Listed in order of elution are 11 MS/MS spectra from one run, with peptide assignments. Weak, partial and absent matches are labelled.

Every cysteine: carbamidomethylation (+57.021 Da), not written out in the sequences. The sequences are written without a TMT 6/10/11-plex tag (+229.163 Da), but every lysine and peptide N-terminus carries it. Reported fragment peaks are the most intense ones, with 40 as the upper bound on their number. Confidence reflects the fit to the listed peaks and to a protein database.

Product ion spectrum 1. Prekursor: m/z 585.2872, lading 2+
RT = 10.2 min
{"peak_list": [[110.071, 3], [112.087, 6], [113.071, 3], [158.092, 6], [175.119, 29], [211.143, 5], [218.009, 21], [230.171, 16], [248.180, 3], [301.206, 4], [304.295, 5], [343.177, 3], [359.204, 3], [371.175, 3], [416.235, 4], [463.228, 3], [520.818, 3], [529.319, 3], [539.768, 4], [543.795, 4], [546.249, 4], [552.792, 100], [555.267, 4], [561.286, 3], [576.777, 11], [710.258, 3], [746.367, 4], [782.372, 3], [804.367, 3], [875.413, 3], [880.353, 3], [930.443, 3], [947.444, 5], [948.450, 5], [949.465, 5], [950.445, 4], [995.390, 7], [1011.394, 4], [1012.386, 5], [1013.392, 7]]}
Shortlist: unidentified

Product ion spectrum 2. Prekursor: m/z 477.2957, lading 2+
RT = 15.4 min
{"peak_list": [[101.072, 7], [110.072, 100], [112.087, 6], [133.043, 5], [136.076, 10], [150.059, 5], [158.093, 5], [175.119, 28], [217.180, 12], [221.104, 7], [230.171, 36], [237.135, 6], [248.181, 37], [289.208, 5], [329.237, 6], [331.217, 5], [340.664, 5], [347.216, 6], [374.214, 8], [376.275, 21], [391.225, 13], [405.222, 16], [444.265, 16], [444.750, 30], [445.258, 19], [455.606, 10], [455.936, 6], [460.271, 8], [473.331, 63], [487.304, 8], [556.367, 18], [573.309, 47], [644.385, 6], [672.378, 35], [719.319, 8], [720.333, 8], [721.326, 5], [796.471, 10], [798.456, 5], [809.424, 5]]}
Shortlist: unidentified

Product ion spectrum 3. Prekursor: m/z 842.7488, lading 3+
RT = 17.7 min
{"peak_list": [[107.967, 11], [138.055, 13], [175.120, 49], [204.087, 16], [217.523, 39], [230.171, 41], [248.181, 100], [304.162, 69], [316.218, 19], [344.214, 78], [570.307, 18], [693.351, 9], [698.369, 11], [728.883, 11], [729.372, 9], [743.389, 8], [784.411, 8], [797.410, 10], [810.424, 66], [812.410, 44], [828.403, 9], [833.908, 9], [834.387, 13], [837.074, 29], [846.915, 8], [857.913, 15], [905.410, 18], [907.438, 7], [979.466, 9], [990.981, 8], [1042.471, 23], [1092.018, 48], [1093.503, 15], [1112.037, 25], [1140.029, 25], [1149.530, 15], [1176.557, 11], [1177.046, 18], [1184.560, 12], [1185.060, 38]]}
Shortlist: unassigned

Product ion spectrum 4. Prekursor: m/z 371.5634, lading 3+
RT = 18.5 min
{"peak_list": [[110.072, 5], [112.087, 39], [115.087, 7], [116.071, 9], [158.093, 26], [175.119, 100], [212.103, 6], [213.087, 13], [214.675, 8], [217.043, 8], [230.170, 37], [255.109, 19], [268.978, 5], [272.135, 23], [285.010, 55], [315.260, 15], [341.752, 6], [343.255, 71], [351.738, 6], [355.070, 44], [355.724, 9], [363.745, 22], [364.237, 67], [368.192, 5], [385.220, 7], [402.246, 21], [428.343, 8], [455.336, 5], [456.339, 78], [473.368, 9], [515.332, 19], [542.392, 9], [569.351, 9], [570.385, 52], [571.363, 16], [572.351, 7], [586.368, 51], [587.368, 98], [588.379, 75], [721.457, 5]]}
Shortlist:
1. ILNPDRR, long shot, 30%
Labelled peaks:
112.09: imm(R-NH3)
158.09: y1-NH3+
175.12: y1+
230.17: tag ion
315.26: a1+
343.26: b1+
428.34: a2+
456.34: b2+
542.39: a3+
570.39: b3+

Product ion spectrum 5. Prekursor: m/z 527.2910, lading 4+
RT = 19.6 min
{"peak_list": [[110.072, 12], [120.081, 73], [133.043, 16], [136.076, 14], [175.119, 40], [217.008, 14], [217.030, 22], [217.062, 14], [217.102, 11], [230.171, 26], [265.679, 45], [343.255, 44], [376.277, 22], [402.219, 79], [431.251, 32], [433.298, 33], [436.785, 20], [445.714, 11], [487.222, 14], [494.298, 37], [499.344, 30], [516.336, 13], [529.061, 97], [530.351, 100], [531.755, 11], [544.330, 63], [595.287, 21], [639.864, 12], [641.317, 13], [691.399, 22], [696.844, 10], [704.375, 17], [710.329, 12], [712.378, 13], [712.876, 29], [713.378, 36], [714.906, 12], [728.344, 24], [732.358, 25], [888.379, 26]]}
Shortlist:
1. GDPPRDTHADTALPGK, very likely, 90%
Monoisotopic mass: 2105.1271 Da
Intensity explained: 30%
From protein: Solute carrier family 25 member 3 (Tmpo, A0A8I6AFR4)
Stretches of unproven order: G1-D2, P3-T11
Labelled peaks:
110.07: imm(H)
230.17: tag ion
265.68: y3++
376.28: y1+
402.22: b2+
433.30: y2+
530.35: y3+
696.84: b11++
732.36: b12++
Likely also present: SNIFCSNTNHR (3+, m/z 526.93): y1+ 175.12, b3+ 544.33, b4+ 691.40, y6+ 728.34, y7+ 888.38

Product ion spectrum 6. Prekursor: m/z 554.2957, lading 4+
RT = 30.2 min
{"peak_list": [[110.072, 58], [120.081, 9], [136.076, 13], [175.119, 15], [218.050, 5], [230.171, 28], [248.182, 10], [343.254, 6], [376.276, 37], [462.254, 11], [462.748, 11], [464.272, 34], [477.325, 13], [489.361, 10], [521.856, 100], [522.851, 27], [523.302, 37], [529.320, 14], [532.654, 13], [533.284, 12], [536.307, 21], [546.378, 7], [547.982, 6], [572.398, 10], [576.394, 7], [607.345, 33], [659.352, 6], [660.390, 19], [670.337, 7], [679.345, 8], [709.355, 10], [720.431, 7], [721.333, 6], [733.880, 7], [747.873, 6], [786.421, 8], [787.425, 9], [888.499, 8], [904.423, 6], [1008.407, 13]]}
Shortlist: unassigned

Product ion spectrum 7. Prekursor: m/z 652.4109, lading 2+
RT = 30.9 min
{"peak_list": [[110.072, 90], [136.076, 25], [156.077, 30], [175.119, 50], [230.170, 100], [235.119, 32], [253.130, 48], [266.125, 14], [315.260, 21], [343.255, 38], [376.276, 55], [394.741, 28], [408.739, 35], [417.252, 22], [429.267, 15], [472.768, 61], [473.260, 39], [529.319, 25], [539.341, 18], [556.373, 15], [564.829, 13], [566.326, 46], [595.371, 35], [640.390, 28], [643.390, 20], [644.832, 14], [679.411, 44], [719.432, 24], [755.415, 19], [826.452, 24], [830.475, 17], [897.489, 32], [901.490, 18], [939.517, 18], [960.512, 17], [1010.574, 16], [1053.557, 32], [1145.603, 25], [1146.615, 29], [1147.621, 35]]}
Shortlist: no peptide assigned
Some peaks fit a peptide that may have been co-isolated: AQHLHQLAADTYK (3+, m/z 652.04): y1+ 376.28, b2+ 429.27, y2+ 539.34, b3+ 566.33, y3+ 640.39, b4+ 679.41, y4+ 755.42, y5+ 826.45, y6+ 897.49, y7+ 1010.57

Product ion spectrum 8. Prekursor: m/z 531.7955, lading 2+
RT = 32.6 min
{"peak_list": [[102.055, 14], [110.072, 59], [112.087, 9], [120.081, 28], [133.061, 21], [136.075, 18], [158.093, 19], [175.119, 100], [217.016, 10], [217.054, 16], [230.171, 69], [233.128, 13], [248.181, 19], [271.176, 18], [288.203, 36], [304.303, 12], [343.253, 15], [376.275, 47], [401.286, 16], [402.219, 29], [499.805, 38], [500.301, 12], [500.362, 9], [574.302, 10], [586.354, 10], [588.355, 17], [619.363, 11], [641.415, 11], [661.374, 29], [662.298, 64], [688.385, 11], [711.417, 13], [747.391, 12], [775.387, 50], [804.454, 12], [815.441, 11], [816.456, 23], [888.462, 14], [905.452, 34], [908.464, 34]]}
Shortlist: not identified

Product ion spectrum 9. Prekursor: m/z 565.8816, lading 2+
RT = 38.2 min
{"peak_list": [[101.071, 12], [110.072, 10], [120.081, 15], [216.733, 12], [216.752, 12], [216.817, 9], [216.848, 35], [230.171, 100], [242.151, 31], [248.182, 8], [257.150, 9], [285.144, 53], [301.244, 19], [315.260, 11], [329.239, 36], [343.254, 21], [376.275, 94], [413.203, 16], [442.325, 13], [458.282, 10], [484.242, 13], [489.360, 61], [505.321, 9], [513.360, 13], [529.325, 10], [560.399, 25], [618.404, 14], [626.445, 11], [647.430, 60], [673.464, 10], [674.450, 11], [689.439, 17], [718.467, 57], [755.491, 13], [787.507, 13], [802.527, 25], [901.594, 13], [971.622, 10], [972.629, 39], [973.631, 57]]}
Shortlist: no reliable match

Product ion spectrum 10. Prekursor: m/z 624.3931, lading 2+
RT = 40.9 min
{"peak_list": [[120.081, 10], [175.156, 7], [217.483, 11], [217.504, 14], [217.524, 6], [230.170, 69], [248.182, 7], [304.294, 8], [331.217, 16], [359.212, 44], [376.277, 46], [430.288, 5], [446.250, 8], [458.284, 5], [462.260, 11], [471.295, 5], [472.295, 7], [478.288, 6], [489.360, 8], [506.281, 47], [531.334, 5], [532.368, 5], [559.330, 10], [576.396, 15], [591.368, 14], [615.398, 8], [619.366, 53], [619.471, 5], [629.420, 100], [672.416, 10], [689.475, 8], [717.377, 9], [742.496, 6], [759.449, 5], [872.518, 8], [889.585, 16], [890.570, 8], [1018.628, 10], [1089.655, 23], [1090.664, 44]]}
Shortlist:
1. EFIPGVK, likely, 70%
Labelled peaks:
120.08: imm(F)
230.17: tag ion
331.22: a1+
359.21: b1+
376.28: y1+
478.29: a2+
506.28: b2+
532.37: y3+
591.37: a3+
615.40: prec-H2O++
619.37: b3+
629.42: y4+
742.50: y5+
872.52: b6+
889.59: y6+

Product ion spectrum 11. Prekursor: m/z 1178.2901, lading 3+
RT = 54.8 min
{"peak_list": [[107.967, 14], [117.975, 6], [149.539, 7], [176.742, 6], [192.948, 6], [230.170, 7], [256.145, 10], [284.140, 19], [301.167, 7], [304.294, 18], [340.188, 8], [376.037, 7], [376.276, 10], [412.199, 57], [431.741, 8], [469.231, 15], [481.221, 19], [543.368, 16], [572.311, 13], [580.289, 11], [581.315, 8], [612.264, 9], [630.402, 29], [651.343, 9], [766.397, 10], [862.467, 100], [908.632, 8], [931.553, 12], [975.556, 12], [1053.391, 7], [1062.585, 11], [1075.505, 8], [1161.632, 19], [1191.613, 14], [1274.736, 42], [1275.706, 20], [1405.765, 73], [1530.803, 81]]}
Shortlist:
1. TVISPGFTEIMPWQSVPLEESLPTCQK, very likely, 90%
Monoisotopic mass: 3531.8399 Da
Intensity explained: 74%
From protein: DNA topoisomerase (Top3b, D4A9Z2)
Stretches of unproven order: T1-I3, P5-F7, T8-E9, P12-V16, P17-E19, P23-Q26
Labelled peaks:
230.17: tag ion
256.15: internal-PW-CO
284.14: internal-PW
340.19: internal-PLE
376.28: y1+
412.20: internal-PWQ
431.74: y5++
469.23: internal-PLEE
543.37: b3+
630.40: b4+
862.47: y5+
931.55: b7+
975.56: y6+
1062.59: y7+
1161.63: b9+
1191.61: y8+
1274.74: b10+
1405.77: b11+
1530.80: y11+

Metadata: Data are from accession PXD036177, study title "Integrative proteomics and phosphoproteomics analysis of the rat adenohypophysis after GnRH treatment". Sample species: Rattus norvegicus. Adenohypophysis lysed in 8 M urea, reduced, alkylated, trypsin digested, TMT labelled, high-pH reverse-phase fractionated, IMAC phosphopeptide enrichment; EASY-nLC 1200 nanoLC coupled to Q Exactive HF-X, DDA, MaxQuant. Sample conditions: material: adenohypophysis; multiplexed conditions: negative control and GnRH (gonadorelin) treated. Protease used: trypsin. The fragments were produced by HCD.